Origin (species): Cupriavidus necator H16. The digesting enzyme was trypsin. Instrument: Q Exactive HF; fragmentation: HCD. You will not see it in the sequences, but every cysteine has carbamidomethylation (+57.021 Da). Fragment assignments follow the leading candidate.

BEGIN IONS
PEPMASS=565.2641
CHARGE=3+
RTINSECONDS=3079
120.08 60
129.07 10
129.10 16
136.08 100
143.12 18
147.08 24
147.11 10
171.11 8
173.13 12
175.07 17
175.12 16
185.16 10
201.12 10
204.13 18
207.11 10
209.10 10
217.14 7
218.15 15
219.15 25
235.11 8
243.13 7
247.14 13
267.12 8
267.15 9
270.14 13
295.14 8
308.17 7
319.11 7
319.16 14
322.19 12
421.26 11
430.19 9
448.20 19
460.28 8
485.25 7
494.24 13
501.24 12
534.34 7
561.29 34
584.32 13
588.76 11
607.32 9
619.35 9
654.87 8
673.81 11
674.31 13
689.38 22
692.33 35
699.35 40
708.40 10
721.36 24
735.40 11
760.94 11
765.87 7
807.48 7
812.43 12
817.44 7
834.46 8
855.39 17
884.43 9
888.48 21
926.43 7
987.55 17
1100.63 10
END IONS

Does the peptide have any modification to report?
No, there is none to report.

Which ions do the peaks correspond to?
| m/z | ion |
|---|---|
| 147.11 | y1+ |
| 204.13 | y2+ |
| 319.16 | y3+ |
| 448.20 | y4+ |
| 561.29 | y5+ |
| 692.33 | y6+ |
| 855.39 | y7+ |
| 926.43 | y8+ |
| 247.14 | b2+ |
| 129.10 | y1-H2O+ |
| 430.19 | y4-H2O+ |
| 674.31 | y6-H2O+ |
| 219.15 | a2+ |
| 120.08 | immonium F |
| 136.08 | immonium Y |

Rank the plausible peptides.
{"FVFSASEAYMIEDGK": 0.99}
Another precursor seems to contribute: SSLVAHLVAQTQLEAK, charge 3, m/z 565.65; its peaks: b2+ 175.07, y2+ 218.15, y4+ 460.28, y6+ 689.38, b7+ 708.40, b8+ 807.48, y7+ 817.44, y8+ 888.48, y9+ 987.55, y10+ 1100.63